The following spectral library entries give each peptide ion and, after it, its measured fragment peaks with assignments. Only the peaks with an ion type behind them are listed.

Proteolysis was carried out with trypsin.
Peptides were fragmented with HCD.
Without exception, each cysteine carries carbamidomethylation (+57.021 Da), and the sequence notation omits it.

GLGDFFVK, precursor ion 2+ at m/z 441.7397
143.118	999	a2
147.112	125	y1
171.113	152	b2
219.150	17	int(FV-CO)
235.106	19	int(DF-CO)
246.181	189	y2
247.144	20	int(FV)
263.103	27	int(DF)
267.149	67	int(FF-CO)
295.144	83	int(FF)
320.124	379	int(GDF)
393.250	124	y3
467.192	177	int(GDFF)
540.318	172	y4
619.285	16	b6-H2O
655.348	55	y5
712.365	626	y6
Estimated probability: 99%